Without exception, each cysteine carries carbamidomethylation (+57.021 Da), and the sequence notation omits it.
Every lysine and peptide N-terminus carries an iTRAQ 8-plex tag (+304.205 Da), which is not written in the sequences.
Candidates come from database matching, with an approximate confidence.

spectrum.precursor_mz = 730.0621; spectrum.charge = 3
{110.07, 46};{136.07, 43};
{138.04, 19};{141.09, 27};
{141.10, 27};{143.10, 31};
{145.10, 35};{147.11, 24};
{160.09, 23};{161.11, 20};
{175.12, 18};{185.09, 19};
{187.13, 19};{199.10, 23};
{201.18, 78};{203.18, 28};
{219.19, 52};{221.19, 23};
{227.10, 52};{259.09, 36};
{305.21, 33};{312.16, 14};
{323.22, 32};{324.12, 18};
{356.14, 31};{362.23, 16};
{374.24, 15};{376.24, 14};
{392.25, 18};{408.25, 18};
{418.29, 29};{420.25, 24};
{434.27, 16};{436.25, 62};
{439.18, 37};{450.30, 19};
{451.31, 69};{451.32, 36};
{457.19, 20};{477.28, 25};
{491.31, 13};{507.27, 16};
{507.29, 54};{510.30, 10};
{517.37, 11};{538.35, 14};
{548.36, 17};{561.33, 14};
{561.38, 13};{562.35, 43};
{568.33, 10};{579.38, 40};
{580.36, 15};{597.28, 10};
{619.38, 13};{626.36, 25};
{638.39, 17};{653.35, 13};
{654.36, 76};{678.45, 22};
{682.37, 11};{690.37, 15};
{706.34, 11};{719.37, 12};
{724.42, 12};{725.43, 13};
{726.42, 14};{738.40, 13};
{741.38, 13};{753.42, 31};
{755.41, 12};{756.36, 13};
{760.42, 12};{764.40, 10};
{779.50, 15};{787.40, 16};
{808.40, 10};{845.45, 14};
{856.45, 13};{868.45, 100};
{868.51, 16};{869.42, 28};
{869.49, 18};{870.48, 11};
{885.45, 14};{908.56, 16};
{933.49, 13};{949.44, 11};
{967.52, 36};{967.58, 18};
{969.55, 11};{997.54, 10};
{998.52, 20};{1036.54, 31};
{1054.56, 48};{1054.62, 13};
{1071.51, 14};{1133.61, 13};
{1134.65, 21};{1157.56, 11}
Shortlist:
1) MAFVDVSPEETVQK (confidence 0.99)
Molecular formula: C83[13C]14H158N22[15N]2O30S
Precursor mass error: -2.8 ppm
Share of listed intensity explained: 30%
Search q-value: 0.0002
Fragment annotation:
- b(5), 868.45
- b(3), 654.36
- b(1), 436.25
- b(2), 507.29
- b(7), 1054.56
- y(2)-NH3, 562.35
- y(2), 579.38
- y(1), 451.32
- b(6), 967.52
- b(4), 753.42
- b(7)-H2O, 1036.54
- a(3), 626.36
- y(3), 678.45
- y(7), 1134.65
- internal-PEET, 457.19
- a(1), 408.25
- y(4), 779.50
- b(8)-H2O, 1133.61
- a(4), 725.43

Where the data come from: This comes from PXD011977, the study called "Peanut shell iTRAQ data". Sample from Arachis hypogaea. Conditions of this sample: run type: fraction series; material: shell; extract: high-pH reversed-phase peptide fraction; itraq channels: mixed treatment conditions. Proteolytic enzyme: trypsin. The measurements were made on TripleTOF 5600.